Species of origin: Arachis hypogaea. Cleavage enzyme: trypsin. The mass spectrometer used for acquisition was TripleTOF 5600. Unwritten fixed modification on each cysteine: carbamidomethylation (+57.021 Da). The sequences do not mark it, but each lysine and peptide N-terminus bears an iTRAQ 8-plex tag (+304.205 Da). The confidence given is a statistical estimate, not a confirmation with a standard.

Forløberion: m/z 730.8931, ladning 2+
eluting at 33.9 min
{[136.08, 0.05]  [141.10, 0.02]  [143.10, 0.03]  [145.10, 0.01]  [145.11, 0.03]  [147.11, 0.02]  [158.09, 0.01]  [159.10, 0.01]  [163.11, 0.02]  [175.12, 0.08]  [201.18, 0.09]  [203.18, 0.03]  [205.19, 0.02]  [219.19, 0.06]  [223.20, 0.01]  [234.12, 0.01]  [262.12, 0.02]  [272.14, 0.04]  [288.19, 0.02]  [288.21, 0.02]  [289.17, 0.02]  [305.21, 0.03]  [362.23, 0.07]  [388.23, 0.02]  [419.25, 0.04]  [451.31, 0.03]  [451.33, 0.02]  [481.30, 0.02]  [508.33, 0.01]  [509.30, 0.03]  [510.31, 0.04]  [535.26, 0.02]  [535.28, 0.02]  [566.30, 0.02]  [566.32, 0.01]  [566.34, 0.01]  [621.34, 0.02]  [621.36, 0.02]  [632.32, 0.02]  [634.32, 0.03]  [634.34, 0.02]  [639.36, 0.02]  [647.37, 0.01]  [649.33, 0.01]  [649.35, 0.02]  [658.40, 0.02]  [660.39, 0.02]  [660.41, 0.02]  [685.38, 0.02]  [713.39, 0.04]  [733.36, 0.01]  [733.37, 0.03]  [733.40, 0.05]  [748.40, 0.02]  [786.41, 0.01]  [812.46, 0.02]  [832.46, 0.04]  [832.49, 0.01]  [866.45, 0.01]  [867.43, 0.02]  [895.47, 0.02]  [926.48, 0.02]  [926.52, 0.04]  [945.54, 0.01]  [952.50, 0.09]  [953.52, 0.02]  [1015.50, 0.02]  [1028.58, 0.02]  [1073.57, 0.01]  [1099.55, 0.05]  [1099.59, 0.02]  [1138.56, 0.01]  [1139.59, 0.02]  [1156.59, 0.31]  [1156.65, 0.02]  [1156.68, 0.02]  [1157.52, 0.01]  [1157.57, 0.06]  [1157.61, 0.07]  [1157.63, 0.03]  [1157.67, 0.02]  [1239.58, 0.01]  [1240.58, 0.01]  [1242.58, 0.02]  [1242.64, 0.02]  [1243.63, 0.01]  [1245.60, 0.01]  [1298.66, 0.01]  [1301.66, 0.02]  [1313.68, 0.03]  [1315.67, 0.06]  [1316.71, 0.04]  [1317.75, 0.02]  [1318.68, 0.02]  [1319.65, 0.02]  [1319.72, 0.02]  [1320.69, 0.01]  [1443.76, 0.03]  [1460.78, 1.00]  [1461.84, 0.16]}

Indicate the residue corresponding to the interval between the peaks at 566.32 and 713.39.
Observed 147.07, residue mass 147.07, matched to phenylalanine (F).

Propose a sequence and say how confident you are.
GFGFVNFVNR
Est. probability: 99%

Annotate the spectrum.
| m/z | ion |
|---|---|
| 158.09 | y1-NH3 |
| 175.12 | y1 |
| 272.14 | y2-NH3 |
| 289.17 | y2 |
| 305.21 | whole tag |
| 362.23 | b1 |
| 388.23 | y3 |
| 481.30 | a2 |
| 509.30 | b2 |
| 566.32 | b3 |
| 632.32 | y5-NH3 |
| 649.35 | y5 |
| 713.39 | b4 |
| 748.40 | y6 |
| 812.46 | b5 |
| 895.47 | y7 |
| 952.50 | y8 |
| 1073.57 | b7 |
| 1099.55 | y9 |
| 1460.78 | prec |

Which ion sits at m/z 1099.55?
mz=1099.55; ion=y9; description=the last 9 residues (FGFVNFVNR), charge 1+

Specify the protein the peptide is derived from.
Eukaryotic translation initiation factor 3 subunit G (Ahy_A03g011034, A0A445DPD6), residues 259 to 268 (other genes whose proteins hold it: 4).